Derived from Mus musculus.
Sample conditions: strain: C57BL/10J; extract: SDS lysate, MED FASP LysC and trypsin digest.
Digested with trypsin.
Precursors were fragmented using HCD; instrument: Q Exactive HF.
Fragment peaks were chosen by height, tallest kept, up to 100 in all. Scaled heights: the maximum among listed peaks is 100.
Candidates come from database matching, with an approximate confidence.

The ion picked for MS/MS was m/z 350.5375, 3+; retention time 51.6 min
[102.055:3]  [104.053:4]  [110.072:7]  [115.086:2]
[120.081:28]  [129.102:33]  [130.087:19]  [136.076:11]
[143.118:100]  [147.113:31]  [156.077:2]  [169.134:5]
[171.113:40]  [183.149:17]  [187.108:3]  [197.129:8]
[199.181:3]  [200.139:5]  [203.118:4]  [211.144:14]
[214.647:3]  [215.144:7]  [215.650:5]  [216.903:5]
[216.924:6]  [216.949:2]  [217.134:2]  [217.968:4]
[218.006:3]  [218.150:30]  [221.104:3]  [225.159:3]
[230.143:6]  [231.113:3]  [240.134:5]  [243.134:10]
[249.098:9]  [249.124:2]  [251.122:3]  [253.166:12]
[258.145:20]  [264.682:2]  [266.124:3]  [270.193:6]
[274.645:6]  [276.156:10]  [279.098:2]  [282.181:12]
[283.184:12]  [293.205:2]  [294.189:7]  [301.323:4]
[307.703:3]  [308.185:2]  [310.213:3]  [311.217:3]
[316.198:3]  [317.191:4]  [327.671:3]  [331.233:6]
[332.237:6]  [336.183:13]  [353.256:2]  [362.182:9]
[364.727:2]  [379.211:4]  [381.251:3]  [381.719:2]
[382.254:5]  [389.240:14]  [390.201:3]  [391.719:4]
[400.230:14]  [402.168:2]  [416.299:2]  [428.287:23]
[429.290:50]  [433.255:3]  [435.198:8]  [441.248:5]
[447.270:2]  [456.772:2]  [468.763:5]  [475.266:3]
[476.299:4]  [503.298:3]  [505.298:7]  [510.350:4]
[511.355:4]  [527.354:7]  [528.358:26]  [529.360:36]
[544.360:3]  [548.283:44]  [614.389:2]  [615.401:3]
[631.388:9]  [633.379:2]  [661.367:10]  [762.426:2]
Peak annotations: 102.055 (immonium E); 129.102 (y1-H2O); 130.087 (y1-NH3); 136.076 (immonium Y); 147.113 (y1); 217.134 (b3++); 258.145 (y2-H2O); 276.156 (y2); 389.240 (y3); 433.255 (b3); 468.763 (y7++); 661.367 (b5)
Peptide matches:
1. LYRVEIEK (fairly confident)
Modifications: none | Formula: C48H80N12O14 | Calculated mass: 1048.5917 Da | Precursor error: -1.0 ppm | Share of listed intensity explained: 18% | Bond coverage: 5 of 7 | Neutral mass: 1048.591 Da